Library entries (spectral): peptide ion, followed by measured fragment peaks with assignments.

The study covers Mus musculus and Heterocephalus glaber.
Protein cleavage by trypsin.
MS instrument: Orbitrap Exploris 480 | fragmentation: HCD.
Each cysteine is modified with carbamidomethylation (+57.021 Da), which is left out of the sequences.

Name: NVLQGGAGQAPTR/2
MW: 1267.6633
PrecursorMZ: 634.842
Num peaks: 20
186.124 55 a2
214.119 56 b2
227.939 55
327.203 16 b3
354.136 6
356.192 11 y3-NH3
373.220 17 y3
444.258 14 y4
462.736 16 y10-H2O^2+
511.266 8
629.341 14 y6
700.377 11 y7
718.949 8
757.395 22 y8
814.419 100 y9
866.446 6
925.459 20 y10-NH3
926.448 9
942.478 71 y10
1055.567 48 y11
Match probability: 0.99

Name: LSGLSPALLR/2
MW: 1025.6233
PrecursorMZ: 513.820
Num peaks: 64
110.072 5
116.207 3
120.081 15
129.103 6
130.087 3
143.118 12 int. GL-CO
144.066 5
147.114 3
155.082 3
155.118 5
171.113 5 int. GL
173.128 23 a2
175.120 14 y1
183.114 8 b2-H2O
189.087 4
201.124 26 b2
212.136 3
221.129 22
227.922 6
227.952 37
240.134 26 b3-H2O
258.144 21 b3
260.141 7
282.146 4
282.182 4 int. PAL
285.193 12 y5^2+
288.135 13
300.155 3
309.160 3
319.708 3 y6-H2O^2+
327.168 7
343.232 14
345.179 7 int. SGLS
373.223 13
390.232 5
401.219 15
401.279 4 y3
442.278 3
457.178 4
458.265 3 b5
472.322 6 y4
486.307 9
487.323 3
492.278 6
529.310 27
549.787 15
552.349 6 y5-NH3
569.377 85 y5
570.273 6
585.373 4
606.328 9
642.395 10
656.410 100 y6
661.377 4
662.392 5
769.488 15 y7
777.411 16
779.447 6
797.519 3
826.517 97 y8
895.531 8 y9-H2O
913.549 84 y9
923.535 6
926.586 4
Match probability: 0.99

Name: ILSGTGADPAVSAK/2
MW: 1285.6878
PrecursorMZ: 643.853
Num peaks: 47
129.103 19 y1-H2O
147.113 9 y1
166.076 4
173.129 13
175.120 9
199.181 94 a2
201.123 14 y2-NH3
214.086 5
218.151 7 y2
227.176 34 b2
227.926 25
227.958 39
237.134 7
246.108 7 int. SGT
256.095 6
272.169 5
282.183 12
305.182 24 y3
314.212 8 b3
334.817 6
381.188 7
404.248 11 y4
415.000 6
471.181 9
478.244 8 y11-H2O^2+
503.285 17
521.762 15 y12-H2O^2+
572.340 100 y6
602.319 9
657.278 7
687.363 16 y7
717.738 6
756.347 10
758.407 13 y8
759.366 7
798.438 29
800.452 6
815.425 41 y9
874.397 17
916.486 18 y10
922.486 5
947.816 5
973.504 29 y11
987.475 16
1042.528 13 y12-H2O
1060.529 88 y12
1158.621 6
Match probability: 0.99

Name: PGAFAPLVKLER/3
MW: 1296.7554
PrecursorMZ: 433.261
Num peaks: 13
120.081 17 Imm-F
227.923 26
227.954 100
276.135 41 int. GAF
366.107 12
417.246 32 y3
427.778 32 y7^2+
444.223 41 b5
545.341 46 y4
644.413 13 y5
757.502 19 y6
854.550 73 y7
925.594 14 y8
Match probability: 0.99